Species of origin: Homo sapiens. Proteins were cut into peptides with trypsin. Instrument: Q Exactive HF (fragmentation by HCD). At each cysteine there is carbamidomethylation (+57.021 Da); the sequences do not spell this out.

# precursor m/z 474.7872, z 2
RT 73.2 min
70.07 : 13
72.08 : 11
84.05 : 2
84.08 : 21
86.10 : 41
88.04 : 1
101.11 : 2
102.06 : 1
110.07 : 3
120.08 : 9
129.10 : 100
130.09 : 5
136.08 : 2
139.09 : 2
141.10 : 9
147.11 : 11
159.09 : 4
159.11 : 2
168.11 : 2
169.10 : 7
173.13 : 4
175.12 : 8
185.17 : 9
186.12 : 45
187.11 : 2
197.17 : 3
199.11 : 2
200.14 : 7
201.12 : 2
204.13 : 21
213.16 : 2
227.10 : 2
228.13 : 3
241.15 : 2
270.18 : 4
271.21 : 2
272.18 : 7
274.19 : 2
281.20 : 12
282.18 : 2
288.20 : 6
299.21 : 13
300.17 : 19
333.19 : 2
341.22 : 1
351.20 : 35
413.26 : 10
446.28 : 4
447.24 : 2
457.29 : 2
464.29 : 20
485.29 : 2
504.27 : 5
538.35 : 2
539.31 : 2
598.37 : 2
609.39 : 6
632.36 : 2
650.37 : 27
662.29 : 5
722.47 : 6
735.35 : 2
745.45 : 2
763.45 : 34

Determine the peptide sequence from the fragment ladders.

Precursor m/z = 474.7872, charge = 2+, neutral mass = 947.560 Da.

y fragments, read from the C-terminus, starting with one water and one proton (19.018):
y1 147.11: +128.09 = K
y2 204.13: +57.02 = G
y3 351.20: +147.07 = F
y4 464.29: +113.09 = L/I
y5 650.37: +186.08 = W
y6 763.45: +113.08 = L/I
Intact peptide (MH+) less the final y ion: 185.12 = a gap that may be G + K (this step gives no order)

b series, N-terminal residue first, counted from a proton (1.007):
b2 186.12: +185.11 = a gap that may be G + K (this step gives no order)
b3 299.21: +113.09 = L/I
b4 485.29: +186.08 = W
b5 598.37: +113.08 = L/I
b6 745.45: +147.08 = F
Taking water and the last b ion from MH+ leaves 185.11 = a gap that may be G + K (this step gives no order)

Sequence with mass gaps: [gap 185.11]LWLFGK. I and L are not distinguished.

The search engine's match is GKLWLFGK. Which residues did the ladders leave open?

GK accounts for the 185.11 gap (calc. 185.116).
Total: 947.559 Da calculated, 947.560 Da from the precursor.

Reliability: 0.99
Annotated peaks:
84.08: immonium K-NH3
86.10: immonium L/I
101.11: immonium K
120.08: immonium F
129.10: y1-H2O
130.09: y1-NH3
147.11: y1
159.09: immonium W
168.11: b2-H2O
169.10: b2-NH3
186.12: b2
187.11: y2-NH3
204.13: y2
271.21: a3
272.18: internal LW-CO
281.20: b3-H2O
282.18: b3-NH3
299.21: b3
300.17: internal LW
333.19: y3-H2O
351.20: y3
413.26: internal LWL
446.28: y7 2+
447.24: internal WLF
457.29: a4
464.29: y4
485.29: b4
504.27: internal WLFG
598.37: b5
650.37: y5
745.45: b6
763.45: y6